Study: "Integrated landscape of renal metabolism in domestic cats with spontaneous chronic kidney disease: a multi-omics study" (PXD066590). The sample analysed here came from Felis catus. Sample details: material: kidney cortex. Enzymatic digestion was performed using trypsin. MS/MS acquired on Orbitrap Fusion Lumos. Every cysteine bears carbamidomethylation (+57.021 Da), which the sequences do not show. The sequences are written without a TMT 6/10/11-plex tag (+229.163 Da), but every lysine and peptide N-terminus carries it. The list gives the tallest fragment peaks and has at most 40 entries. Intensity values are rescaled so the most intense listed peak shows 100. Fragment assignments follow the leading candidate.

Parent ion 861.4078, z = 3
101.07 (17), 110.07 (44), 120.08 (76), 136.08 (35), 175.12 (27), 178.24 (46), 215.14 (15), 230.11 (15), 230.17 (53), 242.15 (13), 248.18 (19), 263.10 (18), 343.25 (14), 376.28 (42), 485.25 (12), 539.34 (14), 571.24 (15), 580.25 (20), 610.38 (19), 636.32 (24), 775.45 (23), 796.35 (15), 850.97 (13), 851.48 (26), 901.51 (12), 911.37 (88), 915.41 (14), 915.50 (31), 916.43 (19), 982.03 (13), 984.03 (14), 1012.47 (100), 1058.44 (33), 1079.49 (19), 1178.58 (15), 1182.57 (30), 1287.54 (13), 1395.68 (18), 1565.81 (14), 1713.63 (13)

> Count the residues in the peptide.
Its length is 20 residues.

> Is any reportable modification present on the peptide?
None.

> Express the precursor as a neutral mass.
Applying (m/z − 1.00728) × 3 yields 2581.202 Da.

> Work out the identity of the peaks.
* 175.12 = y1
* 485.25 = y3
* 915.41 = y7
* 1012.47 = y8
* 1182.57 = y10
* 636.32 = b4
* 796.35 = b5
* 911.37 = b6
* 1058.44 = b7
* 1287.54 = b9
* 230.11 = internal TQ
* 242.15 = internal QL
* 101.07 = imm Q
* 120.08 = imm F
* 136.08 = imm Y
* 230.17 = whole tag

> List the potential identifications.
GFSDCDFTQLGIPTAEEYFR, 99%

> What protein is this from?
Aminoglycoside phosphotransferase domain-containing protein (ACAD10, A0ABI8ACX2), residues 516 to 535.